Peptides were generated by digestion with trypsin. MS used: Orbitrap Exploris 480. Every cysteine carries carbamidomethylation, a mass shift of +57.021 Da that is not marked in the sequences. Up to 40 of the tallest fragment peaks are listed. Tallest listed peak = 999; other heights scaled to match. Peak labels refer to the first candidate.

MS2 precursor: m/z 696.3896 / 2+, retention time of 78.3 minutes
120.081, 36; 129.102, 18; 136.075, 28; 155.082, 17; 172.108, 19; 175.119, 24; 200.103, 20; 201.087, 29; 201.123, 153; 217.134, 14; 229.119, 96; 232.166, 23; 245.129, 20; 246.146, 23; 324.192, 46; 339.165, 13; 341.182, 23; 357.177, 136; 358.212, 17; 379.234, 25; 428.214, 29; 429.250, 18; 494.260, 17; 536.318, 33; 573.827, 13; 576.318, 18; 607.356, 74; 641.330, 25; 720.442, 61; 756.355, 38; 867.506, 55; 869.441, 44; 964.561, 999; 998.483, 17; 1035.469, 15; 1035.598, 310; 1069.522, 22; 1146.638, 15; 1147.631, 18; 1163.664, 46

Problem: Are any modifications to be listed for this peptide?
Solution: No.

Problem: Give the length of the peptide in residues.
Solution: 12 residues.

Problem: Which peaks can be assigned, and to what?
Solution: 175.119 y1, 536.318 y4, 607.356 y5, 720.442 y6, 867.506 y7, 964.561 y8, 1035.598 y9, 1163.664 y10, 229.119 b2, 357.177 b3, 428.214 b4, 1146.638 y10-17, 339.165 b3-18, 201.123 a2, 172.108 int. QA-28, 200.103 int. QA, 217.134 int. PF-28, 245.129 int. PF, 358.212 int. PFL, 429.250 int. APFL, 576.318 int. PFLAF, 120.081 immonium F, 1147.631 y10-17+i

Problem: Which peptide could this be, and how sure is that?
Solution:
  DLQAPFLAFLTR [0.99]